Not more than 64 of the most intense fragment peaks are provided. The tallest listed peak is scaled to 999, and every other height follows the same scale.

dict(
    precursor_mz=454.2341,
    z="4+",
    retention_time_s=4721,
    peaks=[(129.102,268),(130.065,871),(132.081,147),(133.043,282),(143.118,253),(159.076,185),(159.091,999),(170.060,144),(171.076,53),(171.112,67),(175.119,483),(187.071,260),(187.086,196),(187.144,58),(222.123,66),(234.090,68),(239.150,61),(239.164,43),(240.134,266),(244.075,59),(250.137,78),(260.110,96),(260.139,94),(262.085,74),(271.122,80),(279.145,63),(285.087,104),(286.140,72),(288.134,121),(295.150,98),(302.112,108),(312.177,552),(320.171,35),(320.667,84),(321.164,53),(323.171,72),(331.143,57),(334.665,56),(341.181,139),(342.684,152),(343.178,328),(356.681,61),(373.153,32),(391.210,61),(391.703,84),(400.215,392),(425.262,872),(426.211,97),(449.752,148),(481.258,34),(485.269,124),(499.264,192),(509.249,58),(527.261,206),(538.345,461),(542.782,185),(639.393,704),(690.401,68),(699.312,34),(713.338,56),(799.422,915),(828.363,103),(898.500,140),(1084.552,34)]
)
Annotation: 175.119 (y1 +R), 312.177 (y2 +H), 425.262 (y3 +I), 538.345 (y4 +L), 639.393 (y5 +T), 799.422 (y6 +C[+57.0215]), 400.215 (y6++), 898.500 (y7 +V), 449.752 (y7++), 485.269 (y8++ +A), 1084.552 (y9 +D), 542.782 (y9++), 295.150 (y2-NH3), 391.210 (y6-H2O++), 391.703 (y6-NH3++), 239.150 (b2-H2O), 240.134 (b2-NH3), 341.181 (b3-NH3), 527.261 (b4-NH3), 713.338 (b5-NH3), 356.681 (b5-H2O++), 828.363 (b6-NH3), 143.118 (int. AV-CO), 159.076 (int. DA-CO), 171.112 (int. AV), 187.071 (int. DA), 234.090 (int. C[+57.0215]T-CO), 244.075 (int. C[+57.0215]T-H2O), 260.139 (int. TW-CO), 262.085 (int. C[+57.0215]T), 286.140 (int. DAV), 288.134 (int. TW), 302.112 (int. WD), 331.143 (int. AVC[+57.0215]), 373.153 (int. WDA), 133.043 (imm(C(cam))), 159.091 (imm(W))
Rank 1: QKTWWDAVC[+57.0215]TLIHR - 99%
Calculated mass: 1812.9094 Da; Precursor mass error: -1.1 ppm; Matched intensity: 72%; Neutral mass: 1812.907 Da; Order not fixed by the main ion series: Q1-W5

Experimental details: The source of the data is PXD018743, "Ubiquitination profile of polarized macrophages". Sample origin: Mus musculus. The sample: material: macrophages; treatment: vehicle (PBS); extract: K-ε-GG ubiquitin remnant peptide enrichment. Enzymatic digestion was performed using trypsin. Spectra were recorded on Q Exactive using HCD fragmentation.